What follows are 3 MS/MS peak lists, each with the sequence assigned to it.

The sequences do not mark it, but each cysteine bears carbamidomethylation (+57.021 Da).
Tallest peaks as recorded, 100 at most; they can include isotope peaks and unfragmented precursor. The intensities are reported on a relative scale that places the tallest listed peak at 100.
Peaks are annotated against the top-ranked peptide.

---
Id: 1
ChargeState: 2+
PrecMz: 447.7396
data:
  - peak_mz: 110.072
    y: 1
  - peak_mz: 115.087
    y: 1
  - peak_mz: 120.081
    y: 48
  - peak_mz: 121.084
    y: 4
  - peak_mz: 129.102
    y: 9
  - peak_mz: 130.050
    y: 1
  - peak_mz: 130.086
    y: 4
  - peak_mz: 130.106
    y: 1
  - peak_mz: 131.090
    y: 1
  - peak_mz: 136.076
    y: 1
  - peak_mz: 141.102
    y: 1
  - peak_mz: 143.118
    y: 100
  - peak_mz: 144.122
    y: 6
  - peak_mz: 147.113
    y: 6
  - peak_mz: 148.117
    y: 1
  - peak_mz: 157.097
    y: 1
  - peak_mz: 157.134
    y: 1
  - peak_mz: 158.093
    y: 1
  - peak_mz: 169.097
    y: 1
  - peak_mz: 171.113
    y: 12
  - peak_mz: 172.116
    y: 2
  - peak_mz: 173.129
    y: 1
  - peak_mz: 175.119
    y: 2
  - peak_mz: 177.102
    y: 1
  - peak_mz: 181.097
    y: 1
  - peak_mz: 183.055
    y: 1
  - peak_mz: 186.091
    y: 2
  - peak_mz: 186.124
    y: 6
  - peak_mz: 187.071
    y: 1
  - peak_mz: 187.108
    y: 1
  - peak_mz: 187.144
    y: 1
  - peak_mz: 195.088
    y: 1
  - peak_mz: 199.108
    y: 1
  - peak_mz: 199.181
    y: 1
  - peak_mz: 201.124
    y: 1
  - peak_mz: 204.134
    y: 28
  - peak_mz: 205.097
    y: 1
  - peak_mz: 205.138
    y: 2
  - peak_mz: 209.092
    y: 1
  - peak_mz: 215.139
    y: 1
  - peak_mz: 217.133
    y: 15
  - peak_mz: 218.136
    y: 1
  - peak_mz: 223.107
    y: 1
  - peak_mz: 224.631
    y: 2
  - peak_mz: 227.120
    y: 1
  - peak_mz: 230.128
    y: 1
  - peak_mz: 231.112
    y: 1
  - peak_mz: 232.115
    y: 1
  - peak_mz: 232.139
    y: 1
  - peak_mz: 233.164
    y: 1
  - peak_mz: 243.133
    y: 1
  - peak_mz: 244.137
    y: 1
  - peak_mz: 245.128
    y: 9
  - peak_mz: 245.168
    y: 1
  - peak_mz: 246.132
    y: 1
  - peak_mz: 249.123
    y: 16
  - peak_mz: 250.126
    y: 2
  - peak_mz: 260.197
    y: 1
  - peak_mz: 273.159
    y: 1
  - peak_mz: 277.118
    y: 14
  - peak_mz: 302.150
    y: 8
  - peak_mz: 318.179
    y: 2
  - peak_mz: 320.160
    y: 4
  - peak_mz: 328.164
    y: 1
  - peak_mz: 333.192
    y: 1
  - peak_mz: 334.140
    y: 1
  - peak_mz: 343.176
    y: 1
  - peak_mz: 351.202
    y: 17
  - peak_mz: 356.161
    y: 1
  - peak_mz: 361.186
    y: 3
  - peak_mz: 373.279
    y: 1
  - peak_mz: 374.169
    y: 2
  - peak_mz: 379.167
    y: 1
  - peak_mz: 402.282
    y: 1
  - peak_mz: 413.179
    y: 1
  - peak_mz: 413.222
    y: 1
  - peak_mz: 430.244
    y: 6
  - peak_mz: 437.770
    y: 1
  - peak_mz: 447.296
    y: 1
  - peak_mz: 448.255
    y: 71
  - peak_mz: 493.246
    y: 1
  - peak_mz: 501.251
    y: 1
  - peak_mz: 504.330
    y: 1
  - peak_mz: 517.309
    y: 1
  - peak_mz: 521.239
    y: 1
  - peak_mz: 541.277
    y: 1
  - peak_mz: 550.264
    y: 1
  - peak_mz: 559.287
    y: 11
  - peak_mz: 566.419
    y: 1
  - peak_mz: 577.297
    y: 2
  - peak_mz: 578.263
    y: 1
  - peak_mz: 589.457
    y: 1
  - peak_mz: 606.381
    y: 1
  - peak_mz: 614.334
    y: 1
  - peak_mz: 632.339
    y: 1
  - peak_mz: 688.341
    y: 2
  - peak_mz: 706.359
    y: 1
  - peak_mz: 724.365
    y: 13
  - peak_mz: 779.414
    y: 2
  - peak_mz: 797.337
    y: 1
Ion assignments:
ion	m/z
Imm-F	120.081
Imm-F 13C	121.084
y1-18	129.102
y1-17	130.086
y1-18 13C	130.106
y1-17 13C	131.090
a2	143.118
a2 13C	144.122
y1	147.113
y1 13C	148.117
b2	171.113
b2 13C	172.116
int(FG-28)	177.102
y2-18	186.124
y2-17	187.108
y2	204.134
int(FG)	205.097
y2 13C	205.138
int(PF-28)	217.133
int(PF-28) 13C	218.136
y4^2+	224.631
int(PF)	245.128
int(PF) 13C	246.132
int(FE-28)	249.123
int(FE-28) 13C	250.126
int(FE)	277.118
int(PFG)	302.150
b3	318.179
y3-18	333.192
y3	351.202
int(FEP-18)	356.161
int(FEP)	374.169
y4-18	430.244
int(FEPF)	521.239
y5-18	559.287
y5	577.297
y6-18	706.359
y6	724.365
Plausible peptides: {"GIFEPFGK": 0.95}
Molecular formula: C44H63N9O11
Mass error: -0.1 ppm

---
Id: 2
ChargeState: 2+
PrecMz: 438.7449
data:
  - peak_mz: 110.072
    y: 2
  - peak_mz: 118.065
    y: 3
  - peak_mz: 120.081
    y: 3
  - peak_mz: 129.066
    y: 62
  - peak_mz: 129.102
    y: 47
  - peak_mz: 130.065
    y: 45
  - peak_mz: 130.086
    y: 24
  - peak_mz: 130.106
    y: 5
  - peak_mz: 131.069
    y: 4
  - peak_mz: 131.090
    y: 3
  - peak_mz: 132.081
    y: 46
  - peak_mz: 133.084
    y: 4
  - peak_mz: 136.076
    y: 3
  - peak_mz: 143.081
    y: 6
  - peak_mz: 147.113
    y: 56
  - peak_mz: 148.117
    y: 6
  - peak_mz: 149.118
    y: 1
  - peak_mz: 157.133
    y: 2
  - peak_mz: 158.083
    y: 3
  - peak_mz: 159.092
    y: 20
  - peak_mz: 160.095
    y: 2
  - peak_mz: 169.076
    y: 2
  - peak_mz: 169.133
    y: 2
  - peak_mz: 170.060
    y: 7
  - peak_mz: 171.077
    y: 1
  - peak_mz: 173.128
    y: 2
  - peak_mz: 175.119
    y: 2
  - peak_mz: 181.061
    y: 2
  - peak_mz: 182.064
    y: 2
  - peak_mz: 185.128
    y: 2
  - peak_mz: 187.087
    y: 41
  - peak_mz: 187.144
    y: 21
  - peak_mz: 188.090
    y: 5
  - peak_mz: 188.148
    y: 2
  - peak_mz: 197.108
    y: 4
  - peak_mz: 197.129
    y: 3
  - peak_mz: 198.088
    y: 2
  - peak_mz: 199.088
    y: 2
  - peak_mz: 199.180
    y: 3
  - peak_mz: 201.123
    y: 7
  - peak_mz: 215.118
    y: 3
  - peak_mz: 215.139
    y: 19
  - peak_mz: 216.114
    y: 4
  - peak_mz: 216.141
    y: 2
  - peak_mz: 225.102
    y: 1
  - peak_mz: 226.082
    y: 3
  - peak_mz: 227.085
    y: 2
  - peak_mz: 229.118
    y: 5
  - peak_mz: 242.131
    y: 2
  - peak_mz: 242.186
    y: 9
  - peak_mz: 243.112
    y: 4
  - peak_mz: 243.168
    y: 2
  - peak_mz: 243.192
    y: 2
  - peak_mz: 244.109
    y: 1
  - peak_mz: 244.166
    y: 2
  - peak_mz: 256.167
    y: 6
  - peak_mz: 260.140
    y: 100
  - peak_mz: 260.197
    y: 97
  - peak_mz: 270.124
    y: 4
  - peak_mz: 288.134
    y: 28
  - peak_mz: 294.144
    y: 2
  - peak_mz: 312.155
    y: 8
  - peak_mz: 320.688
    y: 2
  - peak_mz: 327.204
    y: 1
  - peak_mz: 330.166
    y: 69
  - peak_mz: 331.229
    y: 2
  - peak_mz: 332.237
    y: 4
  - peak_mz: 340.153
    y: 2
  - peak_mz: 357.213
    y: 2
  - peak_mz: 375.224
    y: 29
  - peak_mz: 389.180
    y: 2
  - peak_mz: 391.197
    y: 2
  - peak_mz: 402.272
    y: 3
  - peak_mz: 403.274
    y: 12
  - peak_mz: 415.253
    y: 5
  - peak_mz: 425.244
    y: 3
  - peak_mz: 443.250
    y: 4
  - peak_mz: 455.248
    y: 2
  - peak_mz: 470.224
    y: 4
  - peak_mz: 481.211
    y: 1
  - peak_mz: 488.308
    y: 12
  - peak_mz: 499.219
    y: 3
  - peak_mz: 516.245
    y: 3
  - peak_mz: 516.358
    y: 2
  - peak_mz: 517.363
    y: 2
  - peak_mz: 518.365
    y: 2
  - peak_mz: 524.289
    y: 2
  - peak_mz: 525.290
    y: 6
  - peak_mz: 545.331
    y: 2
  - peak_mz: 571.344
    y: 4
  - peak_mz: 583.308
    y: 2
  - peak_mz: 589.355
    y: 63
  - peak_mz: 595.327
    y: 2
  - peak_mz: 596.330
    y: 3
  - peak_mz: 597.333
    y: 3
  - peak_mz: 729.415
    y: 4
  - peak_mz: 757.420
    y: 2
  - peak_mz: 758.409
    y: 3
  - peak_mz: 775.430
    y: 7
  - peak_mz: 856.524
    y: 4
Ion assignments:
ion	m/z
y1-18	129.102
y1-17	130.086
y1-18 13C	130.106
y1-17 13C	131.090
y1	147.113
y1 13C	148.117
y1 13C2	149.118
Imm-W	159.092
Imm-W 13C	160.095
int(TL-28)	187.144
int(TL-28) 13C	188.148
int(TL-18)	197.129
int(LD-28)	201.123
int(TL)	215.139
int(TL) 13C	216.141
int(LD)	229.118
y2-18	242.186
y2-17	243.168
y2-18 13C	243.192
a2	260.140
y2	260.197
b2-18	270.124
b2	288.134
int(TLD-18)	312.155
int(TLD)	330.166
y3-18	357.213
y3	375.224
b3	389.180
int(TLDL)	443.250
y4	488.308
int(WTLD)	516.245
y5-18	571.344
y5	589.355
y6-18	757.420
y6-17	758.409
y6	775.430
Plausible peptides: {"TWTLDLK": 0.98}
Molecular formula: C41H65N9O12
Mass error: -0.0 ppm

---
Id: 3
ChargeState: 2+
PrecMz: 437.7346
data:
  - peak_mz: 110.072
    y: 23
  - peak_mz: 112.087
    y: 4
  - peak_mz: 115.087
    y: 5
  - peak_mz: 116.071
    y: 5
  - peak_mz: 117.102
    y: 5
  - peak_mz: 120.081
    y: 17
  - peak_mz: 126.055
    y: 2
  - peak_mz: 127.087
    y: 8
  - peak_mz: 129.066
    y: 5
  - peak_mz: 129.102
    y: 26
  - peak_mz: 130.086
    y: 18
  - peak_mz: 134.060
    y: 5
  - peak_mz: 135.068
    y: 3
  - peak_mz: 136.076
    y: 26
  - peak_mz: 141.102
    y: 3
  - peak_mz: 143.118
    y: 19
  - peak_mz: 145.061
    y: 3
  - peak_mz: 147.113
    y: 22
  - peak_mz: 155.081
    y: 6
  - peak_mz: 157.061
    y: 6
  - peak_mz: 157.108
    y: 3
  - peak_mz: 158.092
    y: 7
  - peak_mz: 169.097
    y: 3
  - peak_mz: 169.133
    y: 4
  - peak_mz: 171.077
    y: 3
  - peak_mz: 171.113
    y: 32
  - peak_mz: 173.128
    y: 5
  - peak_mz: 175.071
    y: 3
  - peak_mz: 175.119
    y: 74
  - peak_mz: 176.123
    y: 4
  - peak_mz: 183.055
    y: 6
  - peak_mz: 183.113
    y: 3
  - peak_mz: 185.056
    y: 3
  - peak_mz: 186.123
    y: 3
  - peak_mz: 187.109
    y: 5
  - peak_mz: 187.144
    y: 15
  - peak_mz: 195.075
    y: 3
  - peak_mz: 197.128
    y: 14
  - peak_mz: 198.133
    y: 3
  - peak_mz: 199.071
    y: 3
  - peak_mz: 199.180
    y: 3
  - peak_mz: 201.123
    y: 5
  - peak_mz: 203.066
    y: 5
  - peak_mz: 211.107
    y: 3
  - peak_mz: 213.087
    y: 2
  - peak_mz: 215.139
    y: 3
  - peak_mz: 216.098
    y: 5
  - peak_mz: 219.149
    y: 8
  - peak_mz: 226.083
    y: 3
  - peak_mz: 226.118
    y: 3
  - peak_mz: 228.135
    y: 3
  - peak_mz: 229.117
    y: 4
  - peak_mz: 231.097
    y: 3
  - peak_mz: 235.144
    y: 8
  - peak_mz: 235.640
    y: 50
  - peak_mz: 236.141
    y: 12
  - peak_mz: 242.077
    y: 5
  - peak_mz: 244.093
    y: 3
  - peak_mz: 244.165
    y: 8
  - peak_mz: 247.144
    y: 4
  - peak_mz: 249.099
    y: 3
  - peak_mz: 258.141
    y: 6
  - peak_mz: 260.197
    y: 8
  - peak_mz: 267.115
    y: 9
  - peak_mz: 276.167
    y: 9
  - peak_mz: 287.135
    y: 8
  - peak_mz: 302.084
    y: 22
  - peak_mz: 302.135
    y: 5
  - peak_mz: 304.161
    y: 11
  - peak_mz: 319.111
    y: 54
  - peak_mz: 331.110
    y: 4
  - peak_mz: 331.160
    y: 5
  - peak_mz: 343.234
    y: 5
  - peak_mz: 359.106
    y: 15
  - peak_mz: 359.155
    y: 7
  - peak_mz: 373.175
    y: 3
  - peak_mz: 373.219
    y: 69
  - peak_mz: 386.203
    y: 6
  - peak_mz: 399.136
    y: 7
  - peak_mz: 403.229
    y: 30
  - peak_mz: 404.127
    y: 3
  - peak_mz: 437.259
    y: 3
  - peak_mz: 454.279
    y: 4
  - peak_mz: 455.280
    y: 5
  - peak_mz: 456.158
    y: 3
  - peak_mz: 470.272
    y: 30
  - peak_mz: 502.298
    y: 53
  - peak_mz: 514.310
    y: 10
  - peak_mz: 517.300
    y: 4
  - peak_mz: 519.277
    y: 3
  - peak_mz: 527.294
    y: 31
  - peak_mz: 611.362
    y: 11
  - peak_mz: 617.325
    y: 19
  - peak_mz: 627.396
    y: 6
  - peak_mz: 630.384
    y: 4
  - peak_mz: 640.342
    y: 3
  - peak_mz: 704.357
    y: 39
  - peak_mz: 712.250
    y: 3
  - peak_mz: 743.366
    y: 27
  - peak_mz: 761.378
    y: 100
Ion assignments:
ion	m/z
Imm-R-17	112.087
a2	143.118
y1-18	157.108
y1-17	158.092
b2	171.113
y1	175.119
y1 13C	176.123
y2-17	287.135
int(SDV)	302.135
y2	304.161
int(GSDV)	359.155
b4	373.175
y3-17	386.203
y3	403.229
y4	502.298
y5	617.325
y6	704.357
y7-18	743.366
y7	761.378
Plausible peptides: {"LGSDVVER": 0.99}
Molecular formula: C36H63N11O14
Mass error: -1.1 ppm

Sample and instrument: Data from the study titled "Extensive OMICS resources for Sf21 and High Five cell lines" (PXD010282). Species listed for the study: Spodoptera frugiperda and Trichoplusia ni. Sample conditions: strain: Sf21; material: cells; extract: tryptic peptides, high pH reversed-phase prefractionated; method: MaxQuant Andromeda peak list, HCD FTMS. Enzyme used for proteolysis: trypsin. The software merged each recognised isotope cluster into one peak at charge 1.